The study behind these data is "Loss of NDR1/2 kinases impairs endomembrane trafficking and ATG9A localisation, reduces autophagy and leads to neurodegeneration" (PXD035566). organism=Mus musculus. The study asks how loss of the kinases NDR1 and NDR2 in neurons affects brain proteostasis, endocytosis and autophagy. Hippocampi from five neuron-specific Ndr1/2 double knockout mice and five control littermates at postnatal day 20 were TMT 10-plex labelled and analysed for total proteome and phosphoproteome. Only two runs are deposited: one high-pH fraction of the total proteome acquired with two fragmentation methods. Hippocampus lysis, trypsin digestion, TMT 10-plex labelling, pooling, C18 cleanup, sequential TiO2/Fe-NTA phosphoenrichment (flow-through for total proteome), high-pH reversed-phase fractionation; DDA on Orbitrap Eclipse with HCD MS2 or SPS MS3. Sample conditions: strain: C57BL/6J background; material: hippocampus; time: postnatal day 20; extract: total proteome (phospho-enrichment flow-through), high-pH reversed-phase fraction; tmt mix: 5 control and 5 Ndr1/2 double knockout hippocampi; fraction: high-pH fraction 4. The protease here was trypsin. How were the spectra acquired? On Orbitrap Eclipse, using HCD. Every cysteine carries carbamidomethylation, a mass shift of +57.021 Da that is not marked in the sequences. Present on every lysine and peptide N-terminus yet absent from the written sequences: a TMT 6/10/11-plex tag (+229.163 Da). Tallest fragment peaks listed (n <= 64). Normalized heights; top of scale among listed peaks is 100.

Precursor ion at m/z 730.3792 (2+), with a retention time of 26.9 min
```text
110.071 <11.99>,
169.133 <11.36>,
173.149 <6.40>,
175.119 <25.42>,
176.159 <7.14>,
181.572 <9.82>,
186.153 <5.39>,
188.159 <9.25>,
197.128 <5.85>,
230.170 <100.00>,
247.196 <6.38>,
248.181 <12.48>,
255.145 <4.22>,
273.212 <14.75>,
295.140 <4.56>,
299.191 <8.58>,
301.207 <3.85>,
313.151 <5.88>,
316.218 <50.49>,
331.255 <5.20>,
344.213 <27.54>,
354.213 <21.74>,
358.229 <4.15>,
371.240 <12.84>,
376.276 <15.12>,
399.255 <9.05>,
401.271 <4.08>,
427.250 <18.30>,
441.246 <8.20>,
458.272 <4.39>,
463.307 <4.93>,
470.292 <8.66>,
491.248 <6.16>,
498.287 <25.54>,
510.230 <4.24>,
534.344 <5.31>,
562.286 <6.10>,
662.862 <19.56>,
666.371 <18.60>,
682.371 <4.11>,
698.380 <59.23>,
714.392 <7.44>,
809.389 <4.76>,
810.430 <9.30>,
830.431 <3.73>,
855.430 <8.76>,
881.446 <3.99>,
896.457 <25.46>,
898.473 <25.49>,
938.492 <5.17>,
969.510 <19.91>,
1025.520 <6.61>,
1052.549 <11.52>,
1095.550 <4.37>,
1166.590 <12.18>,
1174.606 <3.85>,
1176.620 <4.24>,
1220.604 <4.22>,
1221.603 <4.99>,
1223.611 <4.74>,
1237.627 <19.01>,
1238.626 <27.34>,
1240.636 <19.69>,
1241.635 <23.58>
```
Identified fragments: intact tag = 230.17, precursor-CH4SO 2+ = 698.38, a(1) = 316.22, b(1) = 344.21, b(3)-CH4SO = 498.29, y(8) = 898.47, y(1) = 175.12, y(3)-NH3 = 354.21, y(9) = 969.51, b(2)-CH4SO = 427.25, y(3) = 371.24, y(10)-CH4SO = 1052.55, b(6)-CH4SO = 810.43, y(4)-NH3 = 441.25, y(6) = 714.39, b(8)-CH4SO = 1025.52, b(2) = 491.25, b(3) = 562.29, PSQ internal = 313.15, b(7)-CH4SO = 938.49, PSQ-H2O internal = 295.14, y(4) = 458.27, b(5)-CH4SO = 682.37, y(8)-NH3 = 881.45
What it could be:
- NM[+15.9949]APSQQSPVR, 0.99
Elemental formula: C57[13C]4H103N18[15N]O20S; Precursor error: -0.9 ppm; Protein: Abl interactor 2 (Abi2, P62484); Protein's organism: Mus musculus; Measured neutral mass: 1458.744 Da